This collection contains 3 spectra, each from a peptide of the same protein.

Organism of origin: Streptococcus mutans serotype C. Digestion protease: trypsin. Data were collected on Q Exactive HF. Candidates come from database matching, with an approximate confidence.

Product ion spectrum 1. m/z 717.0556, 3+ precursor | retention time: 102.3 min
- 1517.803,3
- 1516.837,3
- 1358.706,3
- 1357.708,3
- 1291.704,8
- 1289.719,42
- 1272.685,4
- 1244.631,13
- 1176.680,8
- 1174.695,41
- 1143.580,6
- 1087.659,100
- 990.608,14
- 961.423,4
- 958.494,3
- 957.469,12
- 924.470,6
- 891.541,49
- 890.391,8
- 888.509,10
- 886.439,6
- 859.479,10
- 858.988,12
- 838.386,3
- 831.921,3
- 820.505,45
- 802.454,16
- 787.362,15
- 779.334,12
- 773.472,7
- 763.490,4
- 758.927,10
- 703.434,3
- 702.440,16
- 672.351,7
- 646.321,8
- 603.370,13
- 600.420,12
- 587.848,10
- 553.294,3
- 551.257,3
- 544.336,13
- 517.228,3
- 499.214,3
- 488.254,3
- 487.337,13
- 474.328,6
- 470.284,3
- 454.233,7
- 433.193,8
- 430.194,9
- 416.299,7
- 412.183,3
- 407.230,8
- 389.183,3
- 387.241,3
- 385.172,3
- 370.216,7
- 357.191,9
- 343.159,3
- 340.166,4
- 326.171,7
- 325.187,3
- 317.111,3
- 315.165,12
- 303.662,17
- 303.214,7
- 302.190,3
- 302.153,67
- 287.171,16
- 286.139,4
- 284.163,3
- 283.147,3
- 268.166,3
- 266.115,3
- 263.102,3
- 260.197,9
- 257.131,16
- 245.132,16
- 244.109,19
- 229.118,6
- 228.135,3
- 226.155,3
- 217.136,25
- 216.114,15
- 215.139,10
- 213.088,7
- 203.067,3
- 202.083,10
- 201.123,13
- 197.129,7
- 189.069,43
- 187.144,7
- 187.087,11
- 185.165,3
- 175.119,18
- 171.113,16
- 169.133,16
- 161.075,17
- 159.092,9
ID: GMLMLSGGIDSPVAGYLALKR [firm]
Annotated peaks:
1087.659  y10
302.153  b3
891.541  y8
820.505  y7
189.069  b2
1289.719  y12
1174.695  y11
217.136  int. ML-CO
175.119  y1
161.075  a2
245.132  int. ML
169.133  int. PV-CO
990.608  y9
201.123  int. LS
487.337  y4
544.336  y10 2+
600.420  y5
858.988  y17 2+
315.165  int. LSGG
202.083  int. SGG
758.927  y15 2+
587.848  y11 2+
433.193  b4
416.299  y3
303.214  y2
197.129  int. PV
229.118  int. ID
286.139  int. GID
763.490  y6
1272.685  y12-NH3
203.067  int. DS
488.254  int. PVAGY
1516.837  y15
268.166  int. PVA
389.183  int. MLSG
228.135  int. GGI
343.159  int. GGID
325.187  int. PVAG
Another precursor seems to contribute: GLETAVGDEGGFAPKFDGTEDAVETIIK [z=4] - b2 171.113, y2 260.197, y4 474.328, y5 603.370, y6 702.440, y7 773.472, y8 888.509

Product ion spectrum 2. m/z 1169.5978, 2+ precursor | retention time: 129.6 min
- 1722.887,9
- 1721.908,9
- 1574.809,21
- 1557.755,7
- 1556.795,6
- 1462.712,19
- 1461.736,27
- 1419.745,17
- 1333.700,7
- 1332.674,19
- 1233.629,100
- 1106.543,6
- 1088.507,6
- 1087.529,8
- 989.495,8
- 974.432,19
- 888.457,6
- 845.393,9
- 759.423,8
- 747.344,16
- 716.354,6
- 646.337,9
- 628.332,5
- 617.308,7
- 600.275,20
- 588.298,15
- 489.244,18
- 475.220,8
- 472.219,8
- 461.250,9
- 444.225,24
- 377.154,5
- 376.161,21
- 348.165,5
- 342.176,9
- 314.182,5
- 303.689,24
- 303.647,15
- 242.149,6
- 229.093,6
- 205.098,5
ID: FGGNIQFIEVPFTEIQEEIK [firm]
Annotated peaks:
1233.629  y10
1461.736  y12
376.161  b4
1574.809  y13
600.275  b6-NH3
1332.674  b12-NH3
489.244  b5
747.344  b7-NH3
588.298  int. PFTEI
646.337  y5
342.176  int. GGNI
461.250  a5
1721.908  y14
475.220  int. PFTE
989.495  y8
759.423  y6
472.219  b5-NH3
617.308  b6
888.457  y7
242.149  int. IQ
716.354  int. PFTEIQ
1556.795  y13-H2O
229.093  int. GGN
628.332  y5-H2O
348.165  a4
205.098  b2

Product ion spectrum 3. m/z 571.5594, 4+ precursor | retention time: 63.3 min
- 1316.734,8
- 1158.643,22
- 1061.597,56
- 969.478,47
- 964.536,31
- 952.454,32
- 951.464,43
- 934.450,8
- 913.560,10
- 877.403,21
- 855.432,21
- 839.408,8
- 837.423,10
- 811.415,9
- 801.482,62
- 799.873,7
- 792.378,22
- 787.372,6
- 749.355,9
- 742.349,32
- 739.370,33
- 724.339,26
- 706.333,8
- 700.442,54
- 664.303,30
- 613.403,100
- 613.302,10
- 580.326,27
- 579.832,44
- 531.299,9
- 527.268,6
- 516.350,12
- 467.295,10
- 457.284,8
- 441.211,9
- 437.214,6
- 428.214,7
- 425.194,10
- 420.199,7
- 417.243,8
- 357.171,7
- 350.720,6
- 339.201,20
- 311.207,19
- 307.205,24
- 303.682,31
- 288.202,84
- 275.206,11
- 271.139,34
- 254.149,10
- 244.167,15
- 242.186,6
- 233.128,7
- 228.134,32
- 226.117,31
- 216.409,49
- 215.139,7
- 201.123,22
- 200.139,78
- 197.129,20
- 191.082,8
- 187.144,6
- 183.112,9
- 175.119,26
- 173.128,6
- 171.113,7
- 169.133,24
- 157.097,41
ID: GVNIEAVHFASPPYTSPGALKK [firm]
Annotated peaks:
613.403  y6
801.482  y8
1061.597  y10
700.442  y7
579.832  y11 2+
157.097  b2
271.139  b3
964.536  y9
226.117  int. PGA
307.205  y6 2+
1158.643  y11
339.201  int. PGAL
516.350  y5
275.206  y2
467.295  int. PGALK
531.299  y10 2+
1316.734  y13
428.214  int. NIEA
350.720  y7 2+
437.214  int. EAVH

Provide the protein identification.
Probable tRNA sulfurtransferase (thiI, Q8DUR1).

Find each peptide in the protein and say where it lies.
GMLMLSGGIDSPVAGYLALKR (180-200), GVNIEAVHFASPPYTSPGALKK (201-222), FGGNIQFIEVPFTEIQEEIK (233-252).

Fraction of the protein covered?
63/405 residues (16%).